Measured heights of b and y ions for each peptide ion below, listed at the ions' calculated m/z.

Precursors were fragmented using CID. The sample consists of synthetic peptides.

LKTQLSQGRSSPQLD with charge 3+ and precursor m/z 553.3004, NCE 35
247.129;10 <y2>
428.748;1 <b8^2>
471.293;26 <b4>
472.240;4 <y4>
494.246;4 <y9^2>
506.799;1 <b9^2>
537.762;2 <y10^2>
584.377;2 <b5>
593.831;9 <b11^2>
594.304;7 <y11^2>
642.357;2 <b12^2>
671.409;2 <b6>
706.386;100 <b13^2>
708.857;3 <y13^2>
762.928;64 <b14^2>

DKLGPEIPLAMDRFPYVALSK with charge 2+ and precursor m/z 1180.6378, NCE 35
418.266;4 <y4>
517.334;3 <y5>
640.330;5 <b6>
640.831;2 <b12^2>
680.398;2 <y6>
753.414;15 <b7>
777.451;6 <y7>
792.416;1 <b14^2>
804.434;5 <y14^2>
840.943;1 <b15^2>
850.467;1 <b8>
860.976;4 <y15^2>
922.474;2 <b16^2>
924.519;4 <y8>
925.498;2 <y16^2>
963.551;3 <b9>
972.008;5 <b17^2>
974.024;17 <y17^2>
1002.535;31 <y18^2>
1007.527;16 <b18^2>
1034.588;4 <b10>
1059.077;29 <y19^2>
1064.069;19 <b19^2>
1080.620;32 <y9>
1107.585;22 <b20^2>
1123.124;100 <y20^2>
1165.629;4 <b11>
1195.647;4 <y10>
1280.656;17 <b12>
1326.688;8 <y11>
1397.725;7 <y12>
1436.757;4 <b13>
1510.809;3 <y13>
1583.825;6 <b14>
1607.861;73 <y14>
1680.878;1 <b15>
1720.945;10 <y15>
1843.941;2 <b16>
1943.010;5 <b17>
1947.041;2 <y17>

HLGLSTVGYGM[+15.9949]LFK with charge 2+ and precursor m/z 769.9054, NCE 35
251.150;34 <b2>
294.181;6 <y2>
308.172;6 <b3>
407.265;4 <y3>
421.256;19 <b4>
465.741;1 <y8^2>
508.288;8 <b5>
516.265;1 <y9^2>
554.301;3 <y4>
559.781;1 <y10^2>
566.776;3 <b11^2>
609.336;7 <b6>
611.322;13 <y5>
623.318;2 <b12^2>
696.853;3 <b13^2>
701.376;10 <y13^2>
708.404;22 <b7>
774.385;3 <y6>
831.407;41 <y7>
928.489;12 <b9>
930.475;14 <y8>
985.510;4 <b10>
1031.523;19 <y9>
1118.555;41 <y10>
1132.546;6 <b11>
1231.639;10 <y11>
1245.630;10 <b12>
1288.661;100 <y12>
1392.698;10 <b13>
1401.745;10 <y13>

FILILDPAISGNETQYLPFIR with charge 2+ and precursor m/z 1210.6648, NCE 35
374.244;3 <b3>
435.271;7 <y3>
487.328;18 <b4>
532.324;81 <y4>
600.412;10 <b5>
645.408;32 <y5>
669.346;5 <y11^2>
712.862;2 <y12^2>
715.439;25 <b6>
769.404;14 <y13^2>
808.472;20 <y6>
853.449;12 <y15^2>
883.529;22 <b8>
910.963;1 <y16^2>
936.530;8 <y7>
967.505;4 <y17^2>
996.613;51 <b9>
1024.047;1 <y18^2>
1037.578;21 <y8>
1080.589;3 <y19^2>
1083.645;16 <b10>
1137.131;9 <y20^2>
1140.666;5 <b11>
1166.620;16 <y9>
1254.709;6 <b12>
1280.663;7 <y10>
1337.685;18 <y11>
1383.752;8 <b13>
1424.717;84 <y12>
1484.800;2 <b14>
1537.801;4 <y13>
1608.838;6 <y14>
1612.858;12 <b15>
1705.891;100 <y15>
1775.921;11 <b16>
1820.918;22 <y16>
1889.005;58 <b17>
1934.002;12 <y17>

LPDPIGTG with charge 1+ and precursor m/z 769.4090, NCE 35
326.171;13 <b3>
423.224;17 <b4>
444.245;100 <y5>
536.308;59 <b5>
559.272;23 <y6>
593.329;30 <b6>
656.325;44 <y7>
694.377;46 <b7>